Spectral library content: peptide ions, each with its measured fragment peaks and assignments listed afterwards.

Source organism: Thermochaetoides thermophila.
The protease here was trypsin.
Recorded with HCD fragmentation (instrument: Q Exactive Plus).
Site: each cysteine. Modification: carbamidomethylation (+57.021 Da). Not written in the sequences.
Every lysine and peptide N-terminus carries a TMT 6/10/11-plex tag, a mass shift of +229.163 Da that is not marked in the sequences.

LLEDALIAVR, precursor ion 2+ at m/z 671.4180
m/z 158.092 (7) (y1-NH3),
m/z 171.112 (6) (internal AV),
m/z 173.467 (9),
m/z 175.119 (64) (y1),
m/z 230.170 (63) (intact tag),
m/z 257.160 (13) (y2-NH3),
m/z 274.186 (6) (y2),
m/z 315.258 (26) (a1),
m/z 328.197 (13) (y3-NH3),
m/z 343.253 (45) (b1),
m/z 345.223 (10) (y3),
m/z 376.274 (8),
m/z 428.343 (4) (a2),
m/z 441.281 (4) (y4-NH3),
m/z 442.767 (5),
m/z 456.337 (20) (b2),
m/z 458.308 (5) (y4),
m/z 499.309 (5),
m/z 571.393 (5) (y5),
m/z 585.380 (16) (b3),
m/z 642.429 (97) (y6),
m/z 662.414 (13) (precursor-H2O++),
m/z 699.403 (4),
m/z 700.406 (82) (b4),
m/z 757.456 (27) (y7),
m/z 771.444 (59) (b5),
m/z 856.533 (6) (a6),
m/z 883.527 (5),
m/z 884.528 (100) (b6),
m/z 886.497 (31) (y8),
m/z 997.613 (31) (b7),
m/z 999.582 (66) (y9),
m/z 1068.649 (37) (b8),
m/z 1112.666 (26),
m/z 1166.683 (4),
m/z 1167.704 (14),
m/z 1169.685 (9),
m/z 1183.702 (17),
m/z 1184.703 (72),
m/z 1186.711 (71)
Estimated probability: 99%

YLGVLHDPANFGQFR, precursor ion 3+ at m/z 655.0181
m/z 110.071 (76) (H immonium),
m/z 120.080 (36) (F immonium),
m/z 173.470 (11),
m/z 230.170 (16) (intact tag),
m/z 248.180 (8),
m/z 253.092 (19) (internal HD),
m/z 365.237 (11) (a1),
m/z 376.275 (33),
m/z 456.776 (7) (b6++),
m/z 487.307 (6),
m/z 505.317 (32),
m/z 514.291 (29) (b7++),
m/z 546.974 (31),
m/z 563.339 (21) (b3),
m/z 563.806 (12),
m/z 564.056 (10),
m/z 576.354 (24),
m/z 588.573 (7),
m/z 588.823 (6),
m/z 613.340 (6),
m/z 622.339 (13),
m/z 634.412 (11) (a4),
m/z 647.391 (15),
m/z 660.034 (13),
m/z 662.406 (50) (b4),
m/z 696.389 (8),
m/z 705.395 (7),
m/z 705.721 (25),
m/z 763.454 (9),
m/z 768.377 (14) (y6),
m/z 775.491 (59) (b5),
m/z 819.957 (37),
m/z 839.414 (10) (y7),
m/z 862.521 (7),
m/z 933.005 (14),
m/z 936.467 (100) (y8),
m/z 989.547 (17),
m/z 1027.575 (7) (b7),
m/z 1051.493 (15) (y9),
m/z 1058.078 (7)
Estimated probability: 99%